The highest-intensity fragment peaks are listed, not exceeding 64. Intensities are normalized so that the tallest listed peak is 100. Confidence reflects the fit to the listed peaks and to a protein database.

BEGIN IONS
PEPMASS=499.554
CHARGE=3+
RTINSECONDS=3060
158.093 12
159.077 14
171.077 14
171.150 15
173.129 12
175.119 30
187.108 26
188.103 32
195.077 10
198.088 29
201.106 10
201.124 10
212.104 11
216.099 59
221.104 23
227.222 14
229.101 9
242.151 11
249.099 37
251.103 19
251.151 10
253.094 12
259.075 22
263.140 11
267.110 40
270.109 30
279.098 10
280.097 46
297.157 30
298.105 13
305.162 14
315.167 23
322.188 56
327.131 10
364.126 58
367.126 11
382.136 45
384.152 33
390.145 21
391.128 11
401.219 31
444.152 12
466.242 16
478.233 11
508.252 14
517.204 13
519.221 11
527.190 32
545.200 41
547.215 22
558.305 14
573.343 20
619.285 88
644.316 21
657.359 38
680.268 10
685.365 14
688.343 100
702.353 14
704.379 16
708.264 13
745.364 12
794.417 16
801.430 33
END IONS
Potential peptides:
- EHDYYTPT(-h2o)GEFR [85%]
Mods: dehydration on T8 | Elemental formula: C68H89N17O22 | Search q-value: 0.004 | Neutral mass: 1495.640 Da | Stretches of unproven order: E1-H2, P7-T8, G9-E10
Peak labels: y_1-NH3 (158.093) | y_1 (175.119) | b_2-H2O (249.099) | b_2 (267.110) | internal-T(-h2o)GE (270.109) | y_2-NH3 (305.162) | y_2 (322.188) | b_3-H2O (364.126) | b_3 (382.136) | y_4 (508.252) | a_4 (517.204) | b_4-H2O (527.190) | b_4 (545.200) | a_5 (680.268) | y_6 (688.343) | b_5 (708.264)

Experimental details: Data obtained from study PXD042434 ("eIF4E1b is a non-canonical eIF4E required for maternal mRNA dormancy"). The sample comes from Danio rerio. The study asks how the germline-specific cap-binding protein eIF4E1b stores and represses maternal mRNAs in zebrafish. Interaction partners were identified by anti-GFP immunoprecipitation with mass spectrometry from oocytes and embryos expressing GFP-tagged eIF4E1b or eIF4E1c, with wild-type lysates as bead controls. TMT proteomics of embryo stages and proteomics of mutant gonads were also performed. Digested with trypsin. Fragmentation: HCD.